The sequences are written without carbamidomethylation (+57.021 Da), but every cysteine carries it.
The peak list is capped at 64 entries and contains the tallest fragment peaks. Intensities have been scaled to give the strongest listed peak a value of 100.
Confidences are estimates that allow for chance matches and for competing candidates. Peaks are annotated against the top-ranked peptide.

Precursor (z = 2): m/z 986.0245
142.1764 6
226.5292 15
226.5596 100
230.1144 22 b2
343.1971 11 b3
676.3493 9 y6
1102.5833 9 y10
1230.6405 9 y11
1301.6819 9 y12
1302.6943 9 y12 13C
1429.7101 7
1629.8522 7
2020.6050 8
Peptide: TQLAQQAQAEILTEDALK
Confidence: 0.90
Calculated monoisotopic mass: 1970.0320 Da
Share of listed intensity explained: 35%
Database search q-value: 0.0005
From protein: malate synthase (FOMPIDRAFT_1021806, S8FTN2)
Position in protein: 9-26
Observed mass: 1970.034 Da
Specificity: one end was not made by the enzyme
Stretches of unproven order: T1-Q2, A4-Q6, A9-L12, T13-K18

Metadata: Organism: Fomitopsis pinicola. The digesting enzyme was trypsin. Acquired on Orbitrap Exploris 480.